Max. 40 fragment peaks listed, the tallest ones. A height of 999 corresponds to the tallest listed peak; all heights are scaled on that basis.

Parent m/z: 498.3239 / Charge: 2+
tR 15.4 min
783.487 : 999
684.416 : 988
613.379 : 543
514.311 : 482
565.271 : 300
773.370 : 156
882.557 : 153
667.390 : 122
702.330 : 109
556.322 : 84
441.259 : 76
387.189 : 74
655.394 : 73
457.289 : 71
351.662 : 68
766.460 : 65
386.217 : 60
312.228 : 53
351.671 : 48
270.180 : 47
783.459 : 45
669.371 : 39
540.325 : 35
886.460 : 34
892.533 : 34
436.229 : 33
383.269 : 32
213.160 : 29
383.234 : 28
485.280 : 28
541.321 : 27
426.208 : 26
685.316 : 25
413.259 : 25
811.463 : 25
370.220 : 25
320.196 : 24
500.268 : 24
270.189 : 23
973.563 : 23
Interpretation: IVVAVGGRPK (confidence 99%)
Elemental formula: C45H82N14O11 | Explained intensity: 70% | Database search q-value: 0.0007
Ion assignments:
m/z 213.16: b2
m/z 270.18: int VVA
m/z 312.23: b3
m/z 370.22: int VGGR
m/z 383.27: b4
m/z 457.29: y4
m/z 514.31: y5
m/z 613.38: y6
m/z 667.39: y7-NH3
m/z 684.42: y7
m/z 766.46: y8-NH3
m/z 783.49: y8
m/z 882.56: y9

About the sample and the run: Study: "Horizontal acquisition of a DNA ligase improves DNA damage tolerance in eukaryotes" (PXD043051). Origin (species): Adineta vaga. The sample: material: whole animal soluble protein extract. Protease used: trypsin. Spectrometer: timsTOF Pro.